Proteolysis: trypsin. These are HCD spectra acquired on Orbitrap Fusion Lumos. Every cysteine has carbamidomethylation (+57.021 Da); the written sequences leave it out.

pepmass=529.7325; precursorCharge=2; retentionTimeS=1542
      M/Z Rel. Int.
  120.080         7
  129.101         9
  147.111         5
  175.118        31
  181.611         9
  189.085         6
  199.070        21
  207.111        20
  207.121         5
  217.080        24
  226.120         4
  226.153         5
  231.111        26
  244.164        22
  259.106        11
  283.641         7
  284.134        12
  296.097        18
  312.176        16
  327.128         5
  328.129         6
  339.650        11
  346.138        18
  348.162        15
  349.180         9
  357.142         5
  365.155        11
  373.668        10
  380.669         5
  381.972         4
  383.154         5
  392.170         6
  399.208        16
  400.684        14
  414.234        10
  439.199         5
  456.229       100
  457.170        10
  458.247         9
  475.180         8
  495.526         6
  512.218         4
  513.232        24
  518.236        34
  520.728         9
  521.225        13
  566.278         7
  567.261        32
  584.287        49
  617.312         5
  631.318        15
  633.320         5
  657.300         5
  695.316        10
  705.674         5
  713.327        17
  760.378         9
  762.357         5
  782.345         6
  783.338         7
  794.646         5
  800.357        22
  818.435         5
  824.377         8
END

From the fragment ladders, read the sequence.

The precursor at m/z 529.7325, charge 2+, has a neutral mass of 1057.450 Da.

The y series goes from the C-terminus, and its starting value is water plus a proton (19.018):
y1 175.118: +156.100 = R
y2 312.176: +137.058 = H
y3 399.208: +87.032 = S
y4 456.229: +57.021 = G
y5 584.287: +128.058 = Q
y6 713.327: +129.040 = E
y7 800.357: +87.030 = S
The whole peptide (MH+) lies 258.10 above the last y ion, matching maybe E + E

The b ladder begins at 1.007 (a proton) and is read from the N-terminus:
b2 259.106: +258.099 = maybe E + E
b3 346.138: +87.032 = S
b4 475.180: +129.042 = E

Together the steps give (258.099 Da)SEQGSHR, with each open stretch written as its mass.

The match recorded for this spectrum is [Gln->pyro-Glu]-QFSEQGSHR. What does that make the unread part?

[Gln->pyro-Glu]-QF weighs 258.100, for the gap of 258.099.
Calculated mass 1057.458 Da; observed 1057.450 Da.

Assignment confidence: 99%
Identified fragments:
imm F 120.08
y1 175.12
internal SE-CO 189.09
internal SE-H2O 199.07
internal SE 217.08
a2 231.11
b2 259.11
y5-H2O 2+ 283.64
y5-NH3 2+ 284.13
y2 312.18
b3-H2O 328.13
b3 346.14
y6-H2O 2+ 348.16
y7-NH3 2+ 392.17
y3 399.21
y7 2+ 400.68
y4-NH3 439.20
y4 456.23
b4-H2O 457.17
b4 475.18
parent-H2O 2+ 520.73
parent-NH3 2+ 521.23
y5-H2O 566.28
y5-NH3 567.26
y5 584.29
y6-H2O 695.32
y6 713.33
y7-H2O 782.35
y7-NH3 783.34
y7 800.36